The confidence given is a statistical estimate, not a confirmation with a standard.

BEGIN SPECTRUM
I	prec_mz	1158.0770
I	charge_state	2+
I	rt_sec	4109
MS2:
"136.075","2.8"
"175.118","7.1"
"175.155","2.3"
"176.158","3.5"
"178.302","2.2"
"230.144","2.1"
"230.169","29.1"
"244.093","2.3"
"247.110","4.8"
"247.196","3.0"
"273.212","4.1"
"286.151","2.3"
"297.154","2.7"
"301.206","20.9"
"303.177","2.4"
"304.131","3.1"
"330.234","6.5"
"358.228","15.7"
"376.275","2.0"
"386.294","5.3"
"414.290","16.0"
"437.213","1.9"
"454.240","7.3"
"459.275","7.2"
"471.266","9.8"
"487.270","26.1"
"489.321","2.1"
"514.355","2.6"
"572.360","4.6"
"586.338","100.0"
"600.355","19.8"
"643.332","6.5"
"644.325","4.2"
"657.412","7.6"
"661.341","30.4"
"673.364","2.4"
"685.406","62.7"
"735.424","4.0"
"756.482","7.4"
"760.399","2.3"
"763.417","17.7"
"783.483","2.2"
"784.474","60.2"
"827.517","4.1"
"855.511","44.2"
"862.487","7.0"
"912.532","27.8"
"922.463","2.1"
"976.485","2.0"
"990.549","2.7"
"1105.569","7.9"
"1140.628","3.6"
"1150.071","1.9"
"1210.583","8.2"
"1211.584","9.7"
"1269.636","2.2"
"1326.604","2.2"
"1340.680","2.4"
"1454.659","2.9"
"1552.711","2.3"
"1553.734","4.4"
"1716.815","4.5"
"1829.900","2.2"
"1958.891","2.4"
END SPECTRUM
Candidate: [+229.1629]-QELYVQDYASIDW[+3.9949]PAQR
How sure: 90%
Modifications: a TMT 6/10/11-plex tag on the N-terminus and oxidation to kynurenine on W13
Monoisotopic mass: 2314.1433 Da
Precursor error: -1.6 ppm
Share of listed intensity explained: 34%
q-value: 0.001
Protein match: Lanosterol synthase (Lss, Q8BLN5)
Location: 262-278
Taxon: Mus musculus
Ion assignments: y5 = 661.341, intact tag = 230.169, b2 = 487.270, b3 = 600.355, b4 = 763.417, b1 = 358.228, y4 = 471.266, y10 isotope = 1211.584, y10 = 1210.583, b7 = 1105.569, y4-NH3 = 454.240, a2 = 459.275, y1 = 175.118, b5 = 862.487, a1 = 330.234, a3 = 572.360, a4 = 735.424, immonium Y = 136.075, internal-PAQ = 297.154, b6 = 990.549, y2 = 303.177, y2-NH3 = 286.151, y8 = 976.485

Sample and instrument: Species listed for the study: Homo sapiens and Mus musculus. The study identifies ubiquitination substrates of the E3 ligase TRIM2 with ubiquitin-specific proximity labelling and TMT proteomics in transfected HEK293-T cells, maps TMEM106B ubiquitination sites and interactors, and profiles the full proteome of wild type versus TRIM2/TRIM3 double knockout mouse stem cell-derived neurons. The sample: method: TMT isobaric labelling, high pH reversed-phase fractionation, nanoLC-MS/MS DDA; fraction: fraction 10. Proteins were proteolysed with trypsin. Fragmentation used: HCD.